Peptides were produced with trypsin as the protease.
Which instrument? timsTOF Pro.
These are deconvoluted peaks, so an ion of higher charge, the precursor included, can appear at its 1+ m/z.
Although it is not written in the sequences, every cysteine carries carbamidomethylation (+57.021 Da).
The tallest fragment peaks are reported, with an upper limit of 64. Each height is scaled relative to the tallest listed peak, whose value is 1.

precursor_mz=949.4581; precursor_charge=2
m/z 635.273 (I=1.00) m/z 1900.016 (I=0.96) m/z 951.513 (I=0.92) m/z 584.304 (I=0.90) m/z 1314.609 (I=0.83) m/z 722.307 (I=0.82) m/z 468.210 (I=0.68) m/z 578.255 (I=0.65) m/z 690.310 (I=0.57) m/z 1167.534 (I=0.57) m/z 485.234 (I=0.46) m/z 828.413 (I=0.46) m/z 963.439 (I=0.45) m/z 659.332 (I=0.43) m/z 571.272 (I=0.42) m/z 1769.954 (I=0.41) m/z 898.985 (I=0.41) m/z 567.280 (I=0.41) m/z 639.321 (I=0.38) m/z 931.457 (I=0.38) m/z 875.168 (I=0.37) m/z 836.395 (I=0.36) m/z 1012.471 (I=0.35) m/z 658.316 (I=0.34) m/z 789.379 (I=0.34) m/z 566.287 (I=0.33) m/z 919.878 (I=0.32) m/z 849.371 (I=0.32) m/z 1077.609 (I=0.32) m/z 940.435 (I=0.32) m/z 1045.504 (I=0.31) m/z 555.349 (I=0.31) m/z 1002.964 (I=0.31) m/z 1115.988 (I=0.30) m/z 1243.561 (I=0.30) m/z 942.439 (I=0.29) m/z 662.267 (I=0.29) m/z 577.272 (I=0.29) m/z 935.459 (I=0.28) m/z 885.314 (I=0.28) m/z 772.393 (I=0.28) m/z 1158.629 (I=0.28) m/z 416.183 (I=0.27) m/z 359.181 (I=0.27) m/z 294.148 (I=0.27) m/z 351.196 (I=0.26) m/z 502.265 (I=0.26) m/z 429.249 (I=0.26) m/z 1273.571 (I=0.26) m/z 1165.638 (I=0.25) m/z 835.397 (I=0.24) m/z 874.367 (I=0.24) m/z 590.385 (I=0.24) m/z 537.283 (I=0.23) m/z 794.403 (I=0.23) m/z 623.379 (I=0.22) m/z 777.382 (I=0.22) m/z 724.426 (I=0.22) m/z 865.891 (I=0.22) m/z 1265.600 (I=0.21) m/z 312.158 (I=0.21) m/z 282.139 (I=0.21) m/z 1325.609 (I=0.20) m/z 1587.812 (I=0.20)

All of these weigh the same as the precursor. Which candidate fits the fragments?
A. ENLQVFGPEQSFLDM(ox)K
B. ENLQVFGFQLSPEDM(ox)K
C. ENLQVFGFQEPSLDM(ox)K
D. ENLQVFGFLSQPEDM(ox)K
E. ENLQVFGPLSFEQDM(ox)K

(B)

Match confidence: 0.99
Interpreted peaks: 294.15 (y2+) | 635.27 (y5+) | 722.31 (y6+) | 835.40 (y7+) | 963.44 (y8+) | 1167.53 (y10+) | 1314.61 (y11+) | 485.23 (b4+) | 584.30 (b5+) | 935.46 (b8+) | 571.27 (y5-CH4SO+) | 468.21 (b4-NH3+) | 566.29 (b5-H2O+) | 567.28 (b5-NH3+) | 1045.50 (b9-H2O+) | 940.44 (precursor-H2O++)